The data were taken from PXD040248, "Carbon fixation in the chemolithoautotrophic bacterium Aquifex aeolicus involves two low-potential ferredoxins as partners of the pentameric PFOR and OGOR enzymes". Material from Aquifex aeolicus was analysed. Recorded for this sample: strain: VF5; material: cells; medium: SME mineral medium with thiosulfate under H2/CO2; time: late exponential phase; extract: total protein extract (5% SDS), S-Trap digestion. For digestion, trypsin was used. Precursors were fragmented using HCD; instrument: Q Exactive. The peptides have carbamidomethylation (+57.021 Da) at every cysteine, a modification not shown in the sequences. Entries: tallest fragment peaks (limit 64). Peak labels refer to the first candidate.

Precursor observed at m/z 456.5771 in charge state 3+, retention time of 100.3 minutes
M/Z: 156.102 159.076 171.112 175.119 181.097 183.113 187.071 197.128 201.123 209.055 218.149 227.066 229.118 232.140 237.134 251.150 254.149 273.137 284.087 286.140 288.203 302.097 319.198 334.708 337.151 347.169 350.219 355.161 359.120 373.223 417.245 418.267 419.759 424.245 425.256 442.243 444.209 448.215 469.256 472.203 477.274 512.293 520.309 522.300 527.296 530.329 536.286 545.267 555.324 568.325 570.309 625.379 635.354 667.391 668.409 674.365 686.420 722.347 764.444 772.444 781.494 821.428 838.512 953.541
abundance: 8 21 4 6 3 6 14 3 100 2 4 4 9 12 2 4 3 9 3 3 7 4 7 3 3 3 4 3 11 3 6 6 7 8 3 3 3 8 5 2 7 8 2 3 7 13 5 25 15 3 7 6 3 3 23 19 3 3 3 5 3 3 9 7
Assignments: 218.149 -> y2, 319.198 -> y3, 418.267 -> y4, 555.324 -> y5, 668.409 -> y6, 334.708 -> y6²⁺, 781.494 -> y7, 838.512 -> y8, 419.759 -> y8²⁺, 953.541 -> y9, 477.274 -> y9²⁺, 570.309 -> y11²⁺, 229.118 -> b2, 201.123 -> a2, 159.076 -> int DA-CO, 171.112 -> int GI, 187.071 -> int DA, 237.134 -> int HV, 251.150 -> int LH, 286.140 -> int DGI, 302.097 -> int DAD, 350.219 -> int LHV, 359.120 -> int DADG
Leading candidate: DIDADGILHVTAK
Match probability: 0.99
Lower-ranked matches: n/a
PTMs: none
Formula: C59H98N16O21
Monoisotopic mass: 1366.7092 Da
Mass error: +0.2 ppm
Explained intensity: 54%
Cleavages seen: 9 of 12
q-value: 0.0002
Source protein: Chaperone protein DnaK (dnaK, O67118)
Protein's organism: Aquifex aeolicus
Neutral mass: 1366.709 Da
Termini: one end was not made by the enzyme